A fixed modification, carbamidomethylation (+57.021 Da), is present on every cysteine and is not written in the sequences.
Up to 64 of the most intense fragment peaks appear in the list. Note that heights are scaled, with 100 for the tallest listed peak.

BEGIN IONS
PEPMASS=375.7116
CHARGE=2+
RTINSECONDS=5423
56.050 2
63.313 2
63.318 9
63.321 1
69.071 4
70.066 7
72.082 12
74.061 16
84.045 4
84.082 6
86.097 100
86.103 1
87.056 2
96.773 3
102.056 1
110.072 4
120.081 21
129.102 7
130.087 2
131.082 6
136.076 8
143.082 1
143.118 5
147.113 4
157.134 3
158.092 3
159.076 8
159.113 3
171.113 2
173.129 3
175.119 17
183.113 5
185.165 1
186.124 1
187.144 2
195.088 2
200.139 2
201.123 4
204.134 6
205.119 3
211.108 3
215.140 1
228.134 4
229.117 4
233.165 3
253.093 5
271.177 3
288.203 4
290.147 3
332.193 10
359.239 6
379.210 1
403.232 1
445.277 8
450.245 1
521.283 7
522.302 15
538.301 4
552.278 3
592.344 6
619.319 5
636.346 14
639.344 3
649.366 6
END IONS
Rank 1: TGFLGAGK (prob. 99%)
Modifications: none
Formula: C34H55N9O10
Mass error: +1.9 ppm
Termini: one end was not made by the enzyme
Identified fragments:
74.061: a1+
84.082: Imm-K-NH3
86.097: Imm-L/I
120.081: Imm-F
129.102: y1-H2O+
130.087: y1-NH3+
131.082: a2+
143.118: internal LG-CO
147.113: y1+
159.076: b2+
171.113: internal LG
186.124: y2-H2O+
204.134: y2+
332.193: y4+
445.277: y5+
592.344: y6+
649.366: y7+

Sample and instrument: Proteins were cut into peptides with trypsin. Fragmentation by HCD; spectra measured on Q Exactive.